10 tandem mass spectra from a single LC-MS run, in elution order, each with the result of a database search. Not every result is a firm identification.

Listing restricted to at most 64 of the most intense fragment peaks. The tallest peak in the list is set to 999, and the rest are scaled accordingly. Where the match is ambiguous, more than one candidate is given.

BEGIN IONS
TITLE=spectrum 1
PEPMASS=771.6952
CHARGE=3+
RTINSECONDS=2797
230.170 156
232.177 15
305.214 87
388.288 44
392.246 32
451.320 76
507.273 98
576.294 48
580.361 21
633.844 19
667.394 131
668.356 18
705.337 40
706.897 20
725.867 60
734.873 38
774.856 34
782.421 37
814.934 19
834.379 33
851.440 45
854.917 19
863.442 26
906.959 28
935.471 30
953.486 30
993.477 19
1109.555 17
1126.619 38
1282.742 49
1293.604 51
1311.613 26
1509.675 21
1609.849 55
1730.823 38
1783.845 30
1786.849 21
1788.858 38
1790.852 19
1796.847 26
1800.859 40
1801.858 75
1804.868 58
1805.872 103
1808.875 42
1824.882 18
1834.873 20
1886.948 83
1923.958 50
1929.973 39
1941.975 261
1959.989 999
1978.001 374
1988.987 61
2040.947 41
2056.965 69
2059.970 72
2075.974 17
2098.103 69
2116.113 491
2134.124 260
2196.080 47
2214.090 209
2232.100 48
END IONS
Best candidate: [+304.2071]-SDS[+79.9663]EEK[+304.2071]S[+79.9663]DSEK[+304.2071] (0.90)
Elemental formula: C71[13C]21H154N16[15N]6O41P2 | Explained intensity: 14% | Bond coverage: 6 of 10 | Species: Mus musculus | Order not fixed by the main ion series: S3-S7
Ions assigned: [(305.214, "tag ion"), (392.246, "b1"), (451.320, "y1"), (507.273, "b2"), (576.294, "b3-H3PO4"), (580.361, "y2"), (633.844, "b6-H3PO4 2+"), (667.394, "y3"), (705.337, "b4-H3PO4"), (706.897, "y7-H3PO4 2+"), (774.856, "b8-H3PO4 2+"), (782.421, "y4"), (834.379, "b5-H3PO4"), (851.440, "y5-H3PO4"), (854.917, "y9-H3PO4 2+")]

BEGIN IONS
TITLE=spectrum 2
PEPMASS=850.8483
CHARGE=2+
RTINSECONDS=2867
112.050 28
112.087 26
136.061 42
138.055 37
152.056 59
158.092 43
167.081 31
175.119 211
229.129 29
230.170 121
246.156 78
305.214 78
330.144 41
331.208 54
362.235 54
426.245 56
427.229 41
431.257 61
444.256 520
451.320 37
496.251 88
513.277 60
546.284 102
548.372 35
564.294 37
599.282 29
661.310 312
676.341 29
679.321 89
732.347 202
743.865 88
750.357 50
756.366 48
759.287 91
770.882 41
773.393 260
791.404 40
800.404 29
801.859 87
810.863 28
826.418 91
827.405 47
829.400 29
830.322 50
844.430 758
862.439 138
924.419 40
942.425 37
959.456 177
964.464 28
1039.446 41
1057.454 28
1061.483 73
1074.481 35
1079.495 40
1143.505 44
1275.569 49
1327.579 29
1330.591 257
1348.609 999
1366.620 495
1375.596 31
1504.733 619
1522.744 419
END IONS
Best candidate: [+304.2071]-GS[+79.9663]DDAPYS[+79.9663]PTAR (0.99)
Elemental formula: C59[13C]7H104N16[15N]2O30P2 | Explained intensity: 43% | Bond coverage: 6 of 11 | Species: Mus musculus | Order not fixed by the main ion series: S2-D4, P6-S8, P9-T10
Ions assigned: [(112.087, "R-NH3 immonium"), (158.092, "y1-NH3"), (175.119, "y1"), (229.129, "y2-NH3"), (246.156, "y2"), (305.214, "tag ion"), (362.235, "b1"), (426.245, "y4-H2O"), (427.229, "y4-NH3"), (431.257, "b2-H3PO4"), (444.256, "y4"), (513.277, "y5-H3PO4"), (546.284, "b3-H3PO4"), (661.310, "b4-H3PO4"), (676.341, "y6-H3PO4"), (732.347, "b5-H3PO4"), (759.287, "b4"), (773.393, "y7-H3PO4"), (801.859, "parent-H3PO4 2+"), (829.400, "b6-H3PO4"), (830.322, "b5"), (844.430, "y8-H3PO4"), (959.456, "y9-H3PO4"), (1074.481, "y10-H3PO4")]

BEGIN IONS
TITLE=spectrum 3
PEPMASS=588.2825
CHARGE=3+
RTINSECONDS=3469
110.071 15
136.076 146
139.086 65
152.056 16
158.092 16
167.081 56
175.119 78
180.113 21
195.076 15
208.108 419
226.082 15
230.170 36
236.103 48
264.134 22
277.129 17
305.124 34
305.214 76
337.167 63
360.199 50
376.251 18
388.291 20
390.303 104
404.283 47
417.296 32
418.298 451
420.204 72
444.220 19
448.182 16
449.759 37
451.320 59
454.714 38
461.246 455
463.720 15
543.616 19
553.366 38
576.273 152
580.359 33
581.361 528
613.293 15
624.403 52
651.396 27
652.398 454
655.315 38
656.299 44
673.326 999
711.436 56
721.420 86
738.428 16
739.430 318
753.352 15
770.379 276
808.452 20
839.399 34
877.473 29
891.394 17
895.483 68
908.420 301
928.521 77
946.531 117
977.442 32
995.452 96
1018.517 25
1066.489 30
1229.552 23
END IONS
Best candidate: [+304.2071]-IYASSS[+79.9663]PPDTGQR (0.98)
Elemental formula: C66[13C]7H117N18[15N]2O28P | Explained intensity: 71% | Bond coverage: 10 of 12 | Species: Mus musculus | Order not fixed by the main ion series: S5-S6, G11-Q12
Ions assigned: [(136.076, "Y immonium"), (158.092, "y1-NH3"), (175.119, "y1"), (305.214, "tag ion"), (337.167, "y6 2+"), (360.199, "y3"), (390.303, "a1"), (418.298, "b1"), (420.204, "y8-H3PO4 2+"), (444.220, "y4-NH3"), (461.246, "y4"), (463.720, "y9-H3PO4 2+"), (553.366, "a2"), (576.273, "y5"), (581.361, "b2"), (624.403, "a3"), (652.398, "b3"), (655.315, "y6-H2O"), (656.299, "y6-NH3"), (673.326, "y6"), (711.436, "a4"), (721.420, "b4-H2O"), (739.430, "b4"), (753.352, "y7-NH3"), (770.379, "y7"), (808.452, "b5-H2O"), (839.399, "y8-H3PO4"), (895.483, "b6-H3PO4")]

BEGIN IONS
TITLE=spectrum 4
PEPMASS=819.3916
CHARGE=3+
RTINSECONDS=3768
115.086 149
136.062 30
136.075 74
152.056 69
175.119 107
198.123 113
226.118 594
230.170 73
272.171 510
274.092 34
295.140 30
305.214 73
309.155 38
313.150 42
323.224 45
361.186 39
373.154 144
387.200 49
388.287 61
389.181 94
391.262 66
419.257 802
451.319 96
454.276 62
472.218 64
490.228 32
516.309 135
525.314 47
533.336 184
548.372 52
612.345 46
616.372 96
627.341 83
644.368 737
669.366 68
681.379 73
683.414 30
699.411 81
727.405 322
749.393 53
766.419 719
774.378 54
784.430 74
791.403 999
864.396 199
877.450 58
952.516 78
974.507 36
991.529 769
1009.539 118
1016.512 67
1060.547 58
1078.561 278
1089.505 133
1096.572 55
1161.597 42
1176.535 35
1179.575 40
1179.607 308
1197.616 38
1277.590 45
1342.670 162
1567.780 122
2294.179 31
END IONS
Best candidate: [+304.2071]-NPQM[+15.9949]PQYTSPQPGSALS[+79.9663]PR (0.99)
Elemental formula: C96[13C]7H164N27[15N]2O36PS | Explained intensity: 83% | Bond coverage: 11 of 18 | Species: Mus musculus | Order not fixed by the main ion series: P5-Q6, P10-Q11, P12-S17
Ions assigned: [(136.075, "Y immonium"), (175.119, "y1"), (198.123, "internal PQ-CO"), (226.118, "internal PQ"), (272.171, "y2"), (295.140, "internal SPQ-H2O"), (305.214, "tag ion"), (313.150, "internal SPQ"), (373.154, "internal PQM[+15.9949]"), (389.181, "internal PQY"), (391.262, "a1"), (419.257, "b1"), (454.276, "y4-H3PO4"), (490.228, "internal PQYT"), (516.309, "b2"), (525.314, "y5-H3PO4"), (612.345, "y6-H3PO4"), (616.372, "a3"), (627.341, "b3-NH3"), (644.368, "b3"), (669.366, "y7-H3PO4"), (727.405, "b4-CH4SO"), (766.419, "y8-H3PO4"), (774.378, "b4-NH3"), (791.403, "b4"), (864.396, "y8"), (952.516, "b6-CH4SO"), (991.529, "y10-H3PO4"), (1016.512, "b6"), (1078.561, "y11-H3PO4"), (1089.505, "y10"), (1176.535, "y11"), (1179.575, "b7"), (1179.607, "y12-H3PO4"), (1277.590, "y12"), (1342.670, "y13-H3PO4"), (1567.780, "y15-H3PO4")]

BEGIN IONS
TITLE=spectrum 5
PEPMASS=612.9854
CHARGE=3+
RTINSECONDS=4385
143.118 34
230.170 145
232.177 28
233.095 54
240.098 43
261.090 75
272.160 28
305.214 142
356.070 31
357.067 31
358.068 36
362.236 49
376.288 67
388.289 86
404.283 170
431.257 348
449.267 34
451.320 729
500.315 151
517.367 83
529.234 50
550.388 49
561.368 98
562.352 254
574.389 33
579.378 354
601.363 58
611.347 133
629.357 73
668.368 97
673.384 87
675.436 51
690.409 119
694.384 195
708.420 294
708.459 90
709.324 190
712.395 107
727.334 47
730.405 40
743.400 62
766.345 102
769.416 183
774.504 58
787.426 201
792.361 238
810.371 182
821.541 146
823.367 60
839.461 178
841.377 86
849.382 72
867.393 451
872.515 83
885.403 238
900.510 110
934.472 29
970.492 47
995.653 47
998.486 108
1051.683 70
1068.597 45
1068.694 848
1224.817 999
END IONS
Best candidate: [+304.2071]-GS[+79.9663]PTTGLMEQK[+304.2071] (0.99)
Elemental formula: C63[13C]14H132N15[15N]4O27PS | Explained intensity: 47% | Bond coverage: 8 of 10 | Species: Mus musculus | Order not fixed by the main ion series: P3-T4, T5-G6
Ions assigned: [(233.095, "internal ME-CO"), (261.090, "internal ME"), (272.160, "internal TGL"), (305.214, "tag ion"), (362.236, "b1"), (431.257, "b2-H3PO4"), (451.320, "y1"), (529.234, "b2"), (561.368, "y2-H2O"), (562.352, "y2-NH3"), (579.378, "y2"), (629.357, "b4-H3PO4"), (690.409, "y3-H2O"), (708.420, "y3"), (709.324, "b4-H2O"), (727.334, "b4"), (730.405, "b5-H3PO4"), (787.426, "b6-H3PO4"), (810.371, "b5-H2O"), (839.461, "y4"), (867.393, "b6-H2O"), (885.403, "b6"), (900.510, "b7-H3PO4"), (970.492, "a7"), (998.486, "b7")]

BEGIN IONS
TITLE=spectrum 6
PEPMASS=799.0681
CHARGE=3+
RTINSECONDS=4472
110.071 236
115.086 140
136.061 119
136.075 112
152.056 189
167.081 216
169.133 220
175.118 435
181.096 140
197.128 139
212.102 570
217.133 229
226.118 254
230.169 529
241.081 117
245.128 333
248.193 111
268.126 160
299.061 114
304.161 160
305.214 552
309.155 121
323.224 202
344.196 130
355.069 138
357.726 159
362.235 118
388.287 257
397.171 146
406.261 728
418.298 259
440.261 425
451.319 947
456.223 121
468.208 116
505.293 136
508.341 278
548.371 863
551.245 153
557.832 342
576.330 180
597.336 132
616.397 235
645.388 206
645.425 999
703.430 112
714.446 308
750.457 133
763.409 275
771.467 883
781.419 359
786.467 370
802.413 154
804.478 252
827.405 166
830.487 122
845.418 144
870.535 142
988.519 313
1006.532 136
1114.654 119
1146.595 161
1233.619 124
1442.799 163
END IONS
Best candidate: [+304.2071]-TPISTPVSGT[+79.9663]PQPSPM[+15.9949]IER (0.45) or [+304.2071]-TPISTPVS[+79.9663]GTPQPSPM[+15.9949]IER (0.20) or [+304.2071]-TPISTPVSGTPQPS[+79.9663]PM[+15.9949]IER (0.15)
Species: Mus musculus
Ions assigned (first sequence): [(175.118, "y1"), (304.161, "y2"), (305.214, "tag ion"), (406.261, "b1"), (597.336, "y5-CH4SO"), (616.397, "b3"), (703.430, "b4"), (781.419, "y7-CH4SO"), (786.467, "b5-H2O"), (804.478, "b5"), (827.405, "y7-H2O"), (845.418, "y7"), (1006.532, "y9-CH4SO")]

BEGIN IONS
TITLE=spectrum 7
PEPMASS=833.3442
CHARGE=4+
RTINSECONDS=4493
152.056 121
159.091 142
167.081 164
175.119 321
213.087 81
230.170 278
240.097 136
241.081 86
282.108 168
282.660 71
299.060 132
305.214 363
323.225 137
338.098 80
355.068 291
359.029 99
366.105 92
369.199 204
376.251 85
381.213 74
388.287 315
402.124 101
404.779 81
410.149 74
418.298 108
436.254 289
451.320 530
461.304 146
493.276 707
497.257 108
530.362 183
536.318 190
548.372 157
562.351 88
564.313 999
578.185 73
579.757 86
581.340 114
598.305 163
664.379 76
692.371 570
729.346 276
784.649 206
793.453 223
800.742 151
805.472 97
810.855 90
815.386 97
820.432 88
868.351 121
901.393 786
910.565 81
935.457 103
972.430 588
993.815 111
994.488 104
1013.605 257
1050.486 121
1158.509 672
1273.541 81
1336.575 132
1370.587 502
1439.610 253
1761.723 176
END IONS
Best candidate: [+304.2071]-MGAQQDDGNDVC[+57.0215]PTS[+79.9663]PDWAGDMTQGHR (0.95)
Elemental formula: C125[13C]7H202N39[15N]2O52PS3 | Explained intensity: 61% | Bond coverage: 19 of 26 | Species: Mus musculus | Order not fixed by the main ion series: G8-D10, V11-C12, P13-S15, G20-D21, G25-H26
Ions assigned: [(159.091, "W immonium"), (175.119, "y1"), (213.087, "internal PD"), (305.214, "tag ion"), (366.105, "internal PTS[+79.9663]"), (369.199, "y3"), (402.124, "internal DDGN"), (436.254, "b1"), (493.276, "b2"), (497.257, "y4"), (536.318, "a3"), (564.313, "b3"), (578.185, "internal PTS[+79.9663]PD"), (579.757, "y10 2+"), (598.305, "y5"), (664.379, "a4"), (692.371, "b4"), (729.346, "y6"), (820.432, "b5"), (868.351, "y15 2+"), (901.393, "y8"), (935.457, "b6"), (972.430, "y9"), (1050.486, "b7"), (1158.509, "y10"), (1273.541, "y11"), (1336.575, "b10"), (1370.587, "y12"), (1439.610, "y13-H3PO4")]

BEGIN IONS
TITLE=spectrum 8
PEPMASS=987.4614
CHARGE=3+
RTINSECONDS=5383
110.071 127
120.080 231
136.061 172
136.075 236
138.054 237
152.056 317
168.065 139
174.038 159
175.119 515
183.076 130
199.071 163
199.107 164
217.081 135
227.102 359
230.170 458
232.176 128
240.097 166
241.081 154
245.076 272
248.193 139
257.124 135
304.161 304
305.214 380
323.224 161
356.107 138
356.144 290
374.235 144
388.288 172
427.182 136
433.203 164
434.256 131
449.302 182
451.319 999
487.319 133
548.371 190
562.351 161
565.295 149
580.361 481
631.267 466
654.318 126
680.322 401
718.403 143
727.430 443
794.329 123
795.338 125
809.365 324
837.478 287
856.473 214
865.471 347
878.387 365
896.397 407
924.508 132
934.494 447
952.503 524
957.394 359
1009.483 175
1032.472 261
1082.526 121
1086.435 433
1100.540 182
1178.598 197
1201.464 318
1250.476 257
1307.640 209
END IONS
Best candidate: [+304.2071]-S[+79.9663]LSSGFSPEEAQQQDEEFEK[+304.2071] (0.60) or [+304.2071]-SLSS[+79.9663]GFSPEEAQQQDEEFEK[+304.2071] (0.20) or [+304.2071]-SLS[+79.9663]SGFSPEEAQQQDEEFEK[+304.2071] (0.15)
Species: Mus musculus
Ions assigned (first sequence): [(120.080, "F immonium"), (305.214, "tag ion"), (356.144, "internal PEE"), (427.182, "internal PEEA"), (451.319, "y1"), (487.319, "b2-H3PO4"), (562.351, "y2-H2O"), (580.361, "y2"), (654.318, "b3-H2O"), (718.403, "b5-H3PO4"), (727.430, "y3"), (856.473, "y4"), (865.471, "b6-H3PO4"), (952.503, "b7-H3PO4"), (1032.472, "b7-H2O"), (1082.526, "y6-H2O"), (1100.540, "y6"), (1178.598, "b9-H3PO4"), (1307.640, "b10-H3PO4")]

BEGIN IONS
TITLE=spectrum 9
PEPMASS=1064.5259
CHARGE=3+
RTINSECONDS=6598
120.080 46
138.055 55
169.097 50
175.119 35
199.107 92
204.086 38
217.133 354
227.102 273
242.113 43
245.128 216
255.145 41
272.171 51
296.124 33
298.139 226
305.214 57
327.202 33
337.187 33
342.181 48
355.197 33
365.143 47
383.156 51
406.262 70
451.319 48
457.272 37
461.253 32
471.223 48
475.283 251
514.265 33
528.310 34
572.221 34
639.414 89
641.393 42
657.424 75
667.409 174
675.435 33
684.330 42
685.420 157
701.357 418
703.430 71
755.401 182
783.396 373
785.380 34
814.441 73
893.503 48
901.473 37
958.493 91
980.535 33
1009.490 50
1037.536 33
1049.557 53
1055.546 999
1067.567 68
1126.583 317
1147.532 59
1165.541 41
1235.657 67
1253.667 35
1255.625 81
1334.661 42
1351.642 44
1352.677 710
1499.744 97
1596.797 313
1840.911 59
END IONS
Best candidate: [+304.2071]-TS[+79.9663]PIPESSPAPFPFPEAPGSLPSSSAPR (0.99)
Elemental formula: C135[13C]7H217N32[15N]2O47P | Explained intensity: 82% | Bond coverage: 16 of 27 | Species: Mus musculus | Order not fixed by the main ion series: S2-I4, P5-E6, S7-A10, P11-F12, P22-A26
Ions assigned: [(120.080, "F immonium"), (169.097, "internal PA"), (175.119, "y1"), (199.107, "internal PE-CO"), (217.133, "internal PF-CO"), (227.102, "internal PE"), (242.113, "internal PGS"), (245.128, "internal PF"), (255.145, "y2-NH3"), (272.171, "y2"), (298.139, "internal PEA"), (305.214, "tag ion"), (342.181, "internal PFP"), (355.197, "internal PGSL"), (406.262, "b1"), (471.223, "internal PFPE"), (475.283, "b2-H3PO4"), (684.330, "y7-NH3"), (685.420, "b4-H3PO4"), (701.357, "y7"), (755.401, "a4"), (783.396, "b4"), (814.441, "y8"), (901.473, "y9"), (958.493, "y10"), (1009.490, "b6"), (1037.536, "y11-H2O"), (1055.546, "y11"), (1126.583, "y12"), (1165.541, "b8-H2O"), (1253.667, "b10-H3PO4"), (1255.625, "y13"), (1334.661, "y14-H2O"), (1351.642, "b10"), (1352.677, "y14"), (1499.744, "y15"), (1596.797, "y16"), (1840.911, "y18")]

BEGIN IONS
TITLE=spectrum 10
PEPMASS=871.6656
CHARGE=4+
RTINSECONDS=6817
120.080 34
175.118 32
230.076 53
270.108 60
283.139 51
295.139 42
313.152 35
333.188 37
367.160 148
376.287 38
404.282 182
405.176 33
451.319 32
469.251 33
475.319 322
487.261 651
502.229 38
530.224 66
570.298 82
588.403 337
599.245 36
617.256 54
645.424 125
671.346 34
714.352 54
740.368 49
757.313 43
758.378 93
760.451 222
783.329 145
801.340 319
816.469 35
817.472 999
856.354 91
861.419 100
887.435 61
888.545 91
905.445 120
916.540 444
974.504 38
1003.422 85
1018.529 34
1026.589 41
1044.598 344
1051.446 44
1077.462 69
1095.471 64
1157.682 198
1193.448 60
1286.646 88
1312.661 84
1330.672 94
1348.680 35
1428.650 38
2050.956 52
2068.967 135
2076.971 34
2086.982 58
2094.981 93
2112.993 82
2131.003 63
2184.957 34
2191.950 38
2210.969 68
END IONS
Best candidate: [+304.2071]-VALGDGVQLPPGDYSTT[+79.9663]PGGTLFSTT[+79.9663]PGGTR (0.50) or [+304.2071]-VALGDGVQLPPGDYS[+79.9663]TTPGGTLFSTT[+79.9663]PGGTR (0.20) or [+304.2071]-VALGDGVQLPPGDYST[+79.9663]TPGGTLFSTT[+79.9663]PGGTR (0.10) or [+304.2071]-VALGDGVQLPPGDY[+79.9663]STTPGGTLFSTT[+79.9663]PGGTR (0.10)
Species: Mus musculus
Ions assigned (first sequence): [(120.080, "F immonium"), (175.118, "y1"), (230.076, "internal GDG"), (270.108, "internal PGD"), (313.152, "internal PGGT"), (333.188, "y3"), (367.160, "internal PPGD"), (376.287, "a1"), (404.282, "b1"), (469.251, "y5-H2O"), (475.319, "b2"), (487.261, "y5"), (530.224, "internal PPGDY"), (570.298, "y6-H3PO4"), (588.403, "b3"), (617.256, "internal PPGDYS"), (645.424, "b4"), (671.346, "y7-H3PO4"), (758.378, "y8-H3PO4"), (760.451, "b5"), (817.472, "b6"), (856.354, "y8"), (888.545, "a7"), (905.445, "y9-H3PO4"), (916.540, "b7"), (1003.422, "y9"), (1018.529, "y10-H3PO4"), (1026.589, "b8-H2O"), (1044.598, "b8"), (1157.682, "b9"), (1330.672, "y14-H3PO4"), (1428.650, "y14")]

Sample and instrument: The sample originates from Mus musculus. Enzyme: trypsin. Instrument of acquisition: Orbitrap Fusion Lumos.